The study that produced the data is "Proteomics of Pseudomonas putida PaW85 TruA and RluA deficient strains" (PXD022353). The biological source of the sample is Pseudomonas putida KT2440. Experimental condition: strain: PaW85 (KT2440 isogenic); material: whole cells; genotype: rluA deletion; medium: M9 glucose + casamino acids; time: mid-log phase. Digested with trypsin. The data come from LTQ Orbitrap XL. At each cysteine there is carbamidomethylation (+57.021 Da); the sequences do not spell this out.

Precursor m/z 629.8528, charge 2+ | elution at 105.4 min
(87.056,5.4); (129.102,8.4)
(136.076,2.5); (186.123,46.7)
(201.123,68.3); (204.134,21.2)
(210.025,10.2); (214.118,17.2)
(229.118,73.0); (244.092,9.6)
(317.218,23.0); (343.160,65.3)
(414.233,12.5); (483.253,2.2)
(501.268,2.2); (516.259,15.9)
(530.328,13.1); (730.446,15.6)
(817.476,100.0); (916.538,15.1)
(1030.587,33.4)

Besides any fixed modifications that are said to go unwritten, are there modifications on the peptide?
No, none to report.

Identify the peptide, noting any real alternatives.
#1 VENVSTVNVLGK (99%)

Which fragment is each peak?
204.134 = y2 | 317.218 = y3 | 530.328 = y5 | 730.446 = y7 | 817.476 = y8 | 916.538 = y9 | 1030.587 = y10 | 229.118 = b2 | 343.160 = b3 | 129.102 = y1-H2O | 186.123 = y2-H2O | 201.123 = a2 | 214.118 = int(NV) | 244.092 = int(EN) | 414.233 = int(TVNV) | 87.056 = immonium N

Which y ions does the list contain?
y2, y3, y5, y7, y8, y9 and y10.